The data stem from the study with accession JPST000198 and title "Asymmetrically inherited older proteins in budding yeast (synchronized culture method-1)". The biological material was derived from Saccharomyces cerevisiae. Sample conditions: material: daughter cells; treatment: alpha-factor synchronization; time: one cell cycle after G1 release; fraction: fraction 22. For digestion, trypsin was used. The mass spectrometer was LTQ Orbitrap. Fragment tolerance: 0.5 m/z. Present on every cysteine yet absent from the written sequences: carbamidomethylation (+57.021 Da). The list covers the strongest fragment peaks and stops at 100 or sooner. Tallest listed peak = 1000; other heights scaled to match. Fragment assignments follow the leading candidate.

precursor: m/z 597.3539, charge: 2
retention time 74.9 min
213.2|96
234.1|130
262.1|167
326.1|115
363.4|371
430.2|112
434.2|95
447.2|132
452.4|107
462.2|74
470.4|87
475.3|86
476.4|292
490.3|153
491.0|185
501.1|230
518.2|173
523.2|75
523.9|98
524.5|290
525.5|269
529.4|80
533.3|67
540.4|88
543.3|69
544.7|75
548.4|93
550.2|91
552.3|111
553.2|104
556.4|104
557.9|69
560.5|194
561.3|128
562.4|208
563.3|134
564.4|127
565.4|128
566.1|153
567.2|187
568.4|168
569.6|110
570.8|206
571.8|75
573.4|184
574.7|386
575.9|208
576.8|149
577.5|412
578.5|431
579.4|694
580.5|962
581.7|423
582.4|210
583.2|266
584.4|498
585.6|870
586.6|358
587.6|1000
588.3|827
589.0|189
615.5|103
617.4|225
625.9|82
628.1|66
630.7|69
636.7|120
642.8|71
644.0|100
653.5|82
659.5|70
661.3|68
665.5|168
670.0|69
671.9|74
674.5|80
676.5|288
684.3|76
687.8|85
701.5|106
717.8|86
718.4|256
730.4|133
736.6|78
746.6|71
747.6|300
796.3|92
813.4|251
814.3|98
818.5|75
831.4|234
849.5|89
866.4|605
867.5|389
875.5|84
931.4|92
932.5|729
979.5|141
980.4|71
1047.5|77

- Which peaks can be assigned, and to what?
  234.1 -> a2, 262.1 -> b2, 363.4 -> y3, 430.2 -> b5-NH3, 447.2 -> b5, 476.4 -> y4, 518.2 -> b6, 540.4 -> y11²⁺, 577.5 -> y5, 588.3 -> p-H2O²⁺, 617.4 -> b7, 659.5 -> y6-NH3, 676.5 -> y6, 718.4 -> b8, 747.6 -> y7, 818.5 -> y8, 831.4 -> b9, 875.5 -> y9, 932.5 -> y10

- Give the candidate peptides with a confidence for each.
  NFGGAAVTIPLK(+6)
Est. probability: 99%
Next best: nothing close

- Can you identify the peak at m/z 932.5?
  m/z 932.5 is assigned as y10, that is, the last 10 residues (GGAAVTIPLK), charge 1+.